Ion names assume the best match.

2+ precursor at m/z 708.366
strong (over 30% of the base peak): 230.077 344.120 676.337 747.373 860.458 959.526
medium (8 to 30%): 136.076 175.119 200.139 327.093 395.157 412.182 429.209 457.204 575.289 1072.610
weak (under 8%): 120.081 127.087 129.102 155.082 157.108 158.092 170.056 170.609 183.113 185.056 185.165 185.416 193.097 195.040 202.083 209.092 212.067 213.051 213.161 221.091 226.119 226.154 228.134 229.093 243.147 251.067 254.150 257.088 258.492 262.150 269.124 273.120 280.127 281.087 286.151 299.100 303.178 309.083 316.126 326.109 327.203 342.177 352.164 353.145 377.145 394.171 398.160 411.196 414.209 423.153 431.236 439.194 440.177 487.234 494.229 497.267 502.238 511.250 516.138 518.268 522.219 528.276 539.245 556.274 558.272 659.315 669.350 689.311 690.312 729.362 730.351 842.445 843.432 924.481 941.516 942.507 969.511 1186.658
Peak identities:
175.119	y1 +R
303.178	y2 +Q
431.236	y3 +Q
518.268	y4 +S
575.289	y5 +G
676.337	y6 +T
747.373	y7 +A
860.458	y8 +L
959.526	y9 +V
1072.610	y10 +I
1186.658	y11 +N
230.077	b2 +DN
344.120	b3 +N
457.204	b4 +I
556.274	b5 +V
669.350	b6 +L
157.108	y1-H2O
158.092	y1-NH3
286.151	y2-NH3
414.209	y3-NH3
659.315	y6-NH3
729.362	y7-H2O
730.351	y7-NH3
842.445	y8-H2O
843.432	y8-NH3
941.516	y9-H2O
942.507	y9-NH3
212.067	b2-H2O
213.051	b2-NH3
326.109	b3-H2O
327.093	b3-NH3
439.194	b4-H2O
440.177	b4-NH3
539.245	b5-NH3
202.083	a2
316.126	a3
429.209	a4
528.276	a5
185.165	int. IV-CO
200.139	int. NI-CO
213.161	int. IV
228.134	int. NI
229.093	int. NN
273.120	int. GSQ
327.203	int. NIV
342.177	int. NNI
Potential peptides:
#1 DNNIVLATGSQQR, probability 99%
Formula: C57H98N20O22 | Calculated monoisotopic mass: 1414.7165 Da | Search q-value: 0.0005 | From protein: Oxidoreductase (GCM10007049_11020, A0A918PSB9) | Species: Echinicola pacifica | Neutral mass: 1414.717 Da | Residues the ladder does not order: D1-N2

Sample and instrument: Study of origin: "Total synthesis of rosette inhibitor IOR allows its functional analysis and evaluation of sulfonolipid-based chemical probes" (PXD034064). Digested with trypsin.